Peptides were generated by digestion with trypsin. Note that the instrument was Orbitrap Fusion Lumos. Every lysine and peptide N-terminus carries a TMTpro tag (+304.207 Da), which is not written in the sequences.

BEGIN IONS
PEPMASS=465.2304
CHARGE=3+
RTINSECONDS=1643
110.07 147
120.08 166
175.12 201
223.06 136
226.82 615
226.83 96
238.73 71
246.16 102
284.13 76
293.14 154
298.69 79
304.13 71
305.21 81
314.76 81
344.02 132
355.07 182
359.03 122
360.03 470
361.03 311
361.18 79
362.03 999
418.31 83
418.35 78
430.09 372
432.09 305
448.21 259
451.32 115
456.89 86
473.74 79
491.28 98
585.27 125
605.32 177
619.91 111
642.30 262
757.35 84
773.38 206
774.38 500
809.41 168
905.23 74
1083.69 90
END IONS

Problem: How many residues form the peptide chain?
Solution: It has 11 residues.

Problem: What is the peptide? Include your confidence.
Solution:
- GEGGFGHSGRQ(+0.98) (secure)

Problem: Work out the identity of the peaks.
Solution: y3 361.18 | y4 448.21 | y5 585.27 | y5(2+) 293.14 | y6 642.30 | b2 491.28 | b4 605.32 | b6 809.41 | b7(2+) 473.74 | y5-H2O(2+) 284.13 | immonium H 110.07 | immonium F 120.08 | whole tag 305.21

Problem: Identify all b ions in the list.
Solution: b2, b4, b6 and b7.

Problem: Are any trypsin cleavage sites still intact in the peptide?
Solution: Missed after R10; count 1.

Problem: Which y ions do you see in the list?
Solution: y3, y4, y5 and y6.